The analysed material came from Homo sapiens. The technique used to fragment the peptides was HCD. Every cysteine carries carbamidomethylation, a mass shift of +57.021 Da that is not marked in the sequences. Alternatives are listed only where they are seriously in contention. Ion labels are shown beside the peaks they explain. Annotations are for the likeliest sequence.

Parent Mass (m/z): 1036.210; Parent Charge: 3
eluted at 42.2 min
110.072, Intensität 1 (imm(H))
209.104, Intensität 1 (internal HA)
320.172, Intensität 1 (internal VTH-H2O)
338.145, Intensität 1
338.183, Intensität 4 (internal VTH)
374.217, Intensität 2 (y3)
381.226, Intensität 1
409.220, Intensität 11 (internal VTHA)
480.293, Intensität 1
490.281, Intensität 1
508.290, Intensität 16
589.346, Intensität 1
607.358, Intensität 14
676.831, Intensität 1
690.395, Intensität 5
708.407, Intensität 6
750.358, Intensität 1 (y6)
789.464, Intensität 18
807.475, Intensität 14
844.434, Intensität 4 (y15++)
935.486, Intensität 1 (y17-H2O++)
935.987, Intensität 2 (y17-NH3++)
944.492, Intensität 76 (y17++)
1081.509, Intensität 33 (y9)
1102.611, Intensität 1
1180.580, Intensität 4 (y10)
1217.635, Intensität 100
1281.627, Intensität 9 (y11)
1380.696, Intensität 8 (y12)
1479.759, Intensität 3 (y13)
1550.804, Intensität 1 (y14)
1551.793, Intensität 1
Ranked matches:
1. KETAEAYLGKKVTHAVVTVPAYFNDAQR (prob. 90%)
PTMs: none
Chemical formula: C140H220N38O42
Share of listed intensity explained: 47%
Bond coverage: 10 of 27